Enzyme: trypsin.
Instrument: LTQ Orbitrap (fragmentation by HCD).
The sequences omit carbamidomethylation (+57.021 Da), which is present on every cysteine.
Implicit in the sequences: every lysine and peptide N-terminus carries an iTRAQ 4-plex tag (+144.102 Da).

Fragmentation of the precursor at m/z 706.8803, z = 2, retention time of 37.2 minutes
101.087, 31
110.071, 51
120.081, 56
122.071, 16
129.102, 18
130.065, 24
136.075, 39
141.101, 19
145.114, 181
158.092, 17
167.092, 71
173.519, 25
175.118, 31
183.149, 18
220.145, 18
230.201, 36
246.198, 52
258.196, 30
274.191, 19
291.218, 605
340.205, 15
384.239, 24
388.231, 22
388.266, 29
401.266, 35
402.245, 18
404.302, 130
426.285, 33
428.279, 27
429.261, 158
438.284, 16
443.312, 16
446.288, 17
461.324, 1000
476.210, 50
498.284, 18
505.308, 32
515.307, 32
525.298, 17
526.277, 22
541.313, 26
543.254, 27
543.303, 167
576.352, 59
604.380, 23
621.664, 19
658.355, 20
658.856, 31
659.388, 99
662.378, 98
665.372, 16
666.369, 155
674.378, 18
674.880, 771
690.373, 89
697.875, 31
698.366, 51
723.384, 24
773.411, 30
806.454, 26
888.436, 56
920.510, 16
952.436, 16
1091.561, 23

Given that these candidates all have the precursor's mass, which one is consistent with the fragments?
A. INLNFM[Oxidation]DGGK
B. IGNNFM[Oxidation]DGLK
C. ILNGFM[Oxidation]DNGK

Choice B (IGNNFM[Oxidation]DGLK).

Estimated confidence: secure
What each peak is:
120.081 Imm-F
230.201 a1
258.196 b1
274.191 y1-17
291.218 y1
401.266 a3
404.302 y2
429.261 b3
443.312 y3-18
461.324 y3
515.307 a4
525.298 b4-18
526.277 b4-17
543.303 b4
576.352 y4
659.388 y5-64
662.378 a5
674.880 prec-64^2
690.373 b5
697.875 prec-18^2
698.366 prec-17^2
723.384 y5
773.411 b6-64
806.454 y6-64
888.436 b7-64
952.436 b7
1091.561 y9-64